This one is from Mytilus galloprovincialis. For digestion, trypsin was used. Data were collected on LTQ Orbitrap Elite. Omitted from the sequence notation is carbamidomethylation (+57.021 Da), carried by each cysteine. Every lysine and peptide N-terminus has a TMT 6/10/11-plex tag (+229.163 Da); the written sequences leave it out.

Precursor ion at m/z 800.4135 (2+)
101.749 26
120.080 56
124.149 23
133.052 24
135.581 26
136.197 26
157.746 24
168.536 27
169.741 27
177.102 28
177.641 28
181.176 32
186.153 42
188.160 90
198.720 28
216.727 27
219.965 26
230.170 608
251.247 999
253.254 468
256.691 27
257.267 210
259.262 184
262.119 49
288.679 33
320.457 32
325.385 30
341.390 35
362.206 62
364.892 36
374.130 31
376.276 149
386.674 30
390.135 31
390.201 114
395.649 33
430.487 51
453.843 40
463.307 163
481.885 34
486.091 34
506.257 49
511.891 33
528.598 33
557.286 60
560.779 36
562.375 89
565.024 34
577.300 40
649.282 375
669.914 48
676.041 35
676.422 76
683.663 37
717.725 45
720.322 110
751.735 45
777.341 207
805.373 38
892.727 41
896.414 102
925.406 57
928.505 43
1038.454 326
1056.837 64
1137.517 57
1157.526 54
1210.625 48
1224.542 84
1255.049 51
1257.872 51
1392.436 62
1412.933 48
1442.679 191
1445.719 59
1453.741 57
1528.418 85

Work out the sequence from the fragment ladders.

Given a precursor m/z of 800.4135 and a charge of 2+, the neutral mass equals 1598.812 Da.

The y series goes from the C-terminus, and its starting value is water plus a proton (19.018):
y1 376.276: +357.258 = K(+229.16)
y2 463.307: +87.031 = S
y3 562.375: +99.068 = V
y4 676.422: +114.047 = N
y? 1210.625: +534.203 = an unread stretch
Going from the last y ion to the whole peptide (MH+): 389.19 = C(+57.02) with the terminal +229.16

Reading from the N-terminal end, the b series starts at a proton (1.007):
b1 390.201: +389.194 = C(+57.02) with the terminal +229.16
b? 649.282: +259.081 = perhaps C(+57.02) + V, or M + Q (order unknown)
b? 720.322: +71.040 = A
b? 777.341: +57.019 = G
b? 1038.454: +261.113 = perhaps F + N (order unknown)
b? 1137.517: +99.063 = V
b? 1224.542: +87.025 = S
Step from the final b ion to the whole peptide (MH+ - H2O): 357.27 = K(+229.16)

b 777.341 plus y 676.422 differs from the neutral mass plus two protons by 147.06 = F

These steps get as far as C[gap 259.081]AGFNVSK, leaving the gaps open.

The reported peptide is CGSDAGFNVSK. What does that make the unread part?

- GSD: calculated 259.080, observed 259.081
Peptide mass: 1598.813 Da (calculated).

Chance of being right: 99%
Peak identities:
imm F: 120.080
tag ion: 230.170
a1: 362.206
y1: 376.276
b1: 390.201
y2: 463.307
a3: 506.257
y3: 562.375
y9(2+): 577.300
b4: 649.282
y4: 676.422
b5: 720.322
b6: 777.341
b8: 1038.454
b9: 1137.517
y10: 1210.625
b10: 1224.542